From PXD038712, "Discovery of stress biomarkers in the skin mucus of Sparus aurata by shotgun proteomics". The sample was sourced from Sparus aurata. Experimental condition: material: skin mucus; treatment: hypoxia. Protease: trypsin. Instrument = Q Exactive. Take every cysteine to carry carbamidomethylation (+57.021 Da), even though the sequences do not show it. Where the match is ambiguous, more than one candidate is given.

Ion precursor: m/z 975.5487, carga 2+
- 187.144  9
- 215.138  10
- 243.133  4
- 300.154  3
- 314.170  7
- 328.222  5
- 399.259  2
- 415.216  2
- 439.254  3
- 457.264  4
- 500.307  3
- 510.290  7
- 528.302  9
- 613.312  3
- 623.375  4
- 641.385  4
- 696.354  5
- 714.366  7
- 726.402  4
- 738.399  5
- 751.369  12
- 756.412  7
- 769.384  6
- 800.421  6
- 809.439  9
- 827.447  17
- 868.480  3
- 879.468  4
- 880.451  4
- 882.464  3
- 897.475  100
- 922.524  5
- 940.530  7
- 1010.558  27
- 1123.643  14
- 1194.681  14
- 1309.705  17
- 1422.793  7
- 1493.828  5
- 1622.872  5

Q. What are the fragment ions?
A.
- 187.14: a2
- 215.14: b2
- 243.13: internal LE
- 300.15: internal ALD
- 314.17: internal LEA
- 328.22: b3
- 439.25: b4-H2O
- 457.26: b4
- 500.31: a5
- 510.29: b5-H2O
- 528.30: b5
- 623.38: b6-H2O
- 641.39: b6
- 738.40: b7-H2O
- 756.41: b7
- 800.42: y7
- 809.44: b8-H2O
- 827.45: b8
- 868.48: y16^2+
- 879.47: y8-H2O
- 880.45: y8-NH3
- 897.48: y8
- 922.52: b9-H2O
- 940.53: b9
- 1010.56: y9
- 1123.64: y10
- 1194.68: y11
- 1309.71: y12
- 1422.79: y13
- 1493.83: y14
- 1622.87: y15

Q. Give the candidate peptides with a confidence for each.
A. TLLEALDAILPPSRPTDK 99%

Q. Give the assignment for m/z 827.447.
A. The annotation at m/z 827.447 is b8, which stands for the first 8 residues (TLLEALDA), charge 1+.